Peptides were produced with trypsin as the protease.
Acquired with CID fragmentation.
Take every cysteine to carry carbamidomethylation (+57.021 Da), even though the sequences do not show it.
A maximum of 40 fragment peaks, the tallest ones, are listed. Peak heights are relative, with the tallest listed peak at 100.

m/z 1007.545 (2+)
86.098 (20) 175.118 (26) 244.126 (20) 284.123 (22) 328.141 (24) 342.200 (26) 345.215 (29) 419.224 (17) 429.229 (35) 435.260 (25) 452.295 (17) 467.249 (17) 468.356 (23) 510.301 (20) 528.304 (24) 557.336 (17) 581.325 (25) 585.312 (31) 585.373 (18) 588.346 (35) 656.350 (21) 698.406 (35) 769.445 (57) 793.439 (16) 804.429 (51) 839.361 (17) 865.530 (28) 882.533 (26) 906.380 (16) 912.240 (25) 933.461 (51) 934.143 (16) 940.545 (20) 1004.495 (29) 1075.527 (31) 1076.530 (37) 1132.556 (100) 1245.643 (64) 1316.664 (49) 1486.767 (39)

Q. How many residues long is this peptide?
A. The peptide has 21 residues.

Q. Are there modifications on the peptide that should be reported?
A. No modifications to list.

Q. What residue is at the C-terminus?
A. The residue is arginine (R).

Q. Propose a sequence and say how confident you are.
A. LLDSVGIALGAAESETAAAVR
Estimated probability: 99%

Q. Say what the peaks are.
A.
86.098  Imm-L/I
175.118  y1
244.126  int SVG
342.200  b3
429.229  b4
510.301  b5-H2O
528.304  b5
588.346  y6
698.406  b7
769.445  b8
793.439  y17^2
804.429  y8
882.533  b9
933.461  y9
1004.495  y10
1075.527  y11
1076.530  y11+i
1132.556  y12
1245.643  y13
1316.664  y14
1486.767  y16